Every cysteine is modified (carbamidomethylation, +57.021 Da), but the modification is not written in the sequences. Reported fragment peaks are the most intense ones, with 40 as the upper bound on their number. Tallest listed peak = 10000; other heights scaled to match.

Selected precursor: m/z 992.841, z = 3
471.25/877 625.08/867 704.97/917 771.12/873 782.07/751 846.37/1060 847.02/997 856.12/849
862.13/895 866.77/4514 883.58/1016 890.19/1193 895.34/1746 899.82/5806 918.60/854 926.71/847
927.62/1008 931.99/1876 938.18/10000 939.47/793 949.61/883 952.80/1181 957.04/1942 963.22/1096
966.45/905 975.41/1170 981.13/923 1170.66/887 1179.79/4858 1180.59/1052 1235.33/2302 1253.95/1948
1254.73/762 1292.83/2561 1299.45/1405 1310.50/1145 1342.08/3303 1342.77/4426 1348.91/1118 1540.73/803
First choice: KLGGDPEKINPVCPADLVIDHSIQVDF
ID confidence: 90%
Could also be: none found
Molecular formula: C132H210N34O42S
Theoretical neutral mass: 2975.5063 Da
Share of listed intensity explained: 47%
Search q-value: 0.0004
Peptide ends: one end was not made by the enzyme
Order taken from the database: K1-D5, P6-N10, P11-V12, P14-D16, L17-V18, I19-I23
Fragment annotation: b_5+ at 471.25; b_12++ at 625.08; b_13++ at 704.97; b_16++ at 846.37; y_15-H2O++ at 856.12; b_24+++ at 866.77; b_25+++ at 899.82; b_26+++ at 938.18; b_18++ at 952.80; y_17++ at 963.22; b_23++ at 1235.33; y_22++ at 1253.95; b_24++ at 1299.45; b_25++ at 1348.91

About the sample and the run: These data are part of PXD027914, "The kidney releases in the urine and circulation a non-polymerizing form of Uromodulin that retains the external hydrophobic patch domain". The analysed material came from Homo sapiens. Sample details: method: Orbitrap Fusion Lumos, chymotrypsin digest, CID. Cleavage enzyme: chymotrypsin. Fragmentation method: CID. Fragment m/z values are accurate only to about 0.5.